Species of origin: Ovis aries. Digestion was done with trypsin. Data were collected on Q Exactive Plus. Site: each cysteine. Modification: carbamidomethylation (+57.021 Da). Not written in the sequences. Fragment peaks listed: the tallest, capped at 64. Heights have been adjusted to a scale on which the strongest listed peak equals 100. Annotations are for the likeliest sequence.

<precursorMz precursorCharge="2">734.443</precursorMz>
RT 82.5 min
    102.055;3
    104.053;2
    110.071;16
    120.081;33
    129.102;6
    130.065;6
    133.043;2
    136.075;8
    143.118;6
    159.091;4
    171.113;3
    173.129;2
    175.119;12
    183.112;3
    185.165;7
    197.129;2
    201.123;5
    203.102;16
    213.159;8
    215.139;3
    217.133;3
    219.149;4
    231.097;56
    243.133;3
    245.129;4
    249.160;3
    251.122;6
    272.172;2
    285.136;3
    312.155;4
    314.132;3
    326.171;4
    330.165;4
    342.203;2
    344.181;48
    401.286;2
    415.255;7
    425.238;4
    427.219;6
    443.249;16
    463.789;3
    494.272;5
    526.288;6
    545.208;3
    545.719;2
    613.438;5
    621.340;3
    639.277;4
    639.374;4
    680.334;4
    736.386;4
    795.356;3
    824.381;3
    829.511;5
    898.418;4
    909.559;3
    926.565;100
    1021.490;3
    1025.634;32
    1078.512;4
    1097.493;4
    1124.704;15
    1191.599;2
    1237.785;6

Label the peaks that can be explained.
ion	m/z
E immonium	102.055
y1+	175.119
int. LV-CO	185.165
int. VP	197.129
a2+	203.102
int. LV	213.159
int. EL-CO	215.139
b2+	231.097
int. EL	243.133
int. SEL-H2O	312.155
int. PSE	314.132
b3-H2O+	326.171
int. SEL	330.165
int. ELV	342.203
b3+	344.181
y3+	401.286
a4+	415.255
b4-H2O+	425.238
int. PSEL	427.219
b4+	443.249
y8++	463.789
int. PSELV	526.288
y5+	613.438
b6+	639.374
y7+	829.511
y8+	926.565
y9+	1025.634
y10+	1124.704
y11+	1237.785

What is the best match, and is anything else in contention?
- TELVVPSELVLLR (99%)